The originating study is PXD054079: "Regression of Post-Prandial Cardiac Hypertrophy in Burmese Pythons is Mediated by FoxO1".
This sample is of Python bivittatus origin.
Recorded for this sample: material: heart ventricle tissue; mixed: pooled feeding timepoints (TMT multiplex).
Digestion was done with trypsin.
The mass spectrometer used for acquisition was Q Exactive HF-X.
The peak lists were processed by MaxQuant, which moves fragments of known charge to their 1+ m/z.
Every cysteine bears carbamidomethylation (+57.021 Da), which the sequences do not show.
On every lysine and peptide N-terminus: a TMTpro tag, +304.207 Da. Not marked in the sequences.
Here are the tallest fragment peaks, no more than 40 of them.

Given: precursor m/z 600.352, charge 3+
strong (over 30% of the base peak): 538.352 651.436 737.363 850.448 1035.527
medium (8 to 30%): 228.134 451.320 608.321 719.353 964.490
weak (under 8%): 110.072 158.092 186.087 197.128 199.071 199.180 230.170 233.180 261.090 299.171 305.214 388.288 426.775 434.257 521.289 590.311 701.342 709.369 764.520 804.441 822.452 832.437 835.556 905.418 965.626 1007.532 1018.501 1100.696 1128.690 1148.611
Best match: ESSEINALISK [99%]
Modified residues: only the fixed ones | Explained intensity: 91% | Cleavages seen: 10 of 10 | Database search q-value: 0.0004 | Precursor neutral mass: 1798.034 Da | Residues the ladder does not order: none
Fragment annotation:
ion	m/z
NA-28 internal	158.092
NA internal	186.087
IN internal	228.134
INA internal	299.171
tag ion	305.214
b(1)	434.257
y(1)	451.320
b(2)	521.289
y(2)	538.352
b(3)-18	590.311
b(3)	608.321
y(3)	651.436
a(4)	709.369
b(4)-18	719.353
b(4)	737.363
y(4)	764.520
a(5)	822.452
b(5)-18	832.437
y(5)	835.556
b(5)	850.448
b(6)	964.490
a(7)	1007.532
b(7)-17	1018.501
b(7)	1035.527
b(8)	1148.611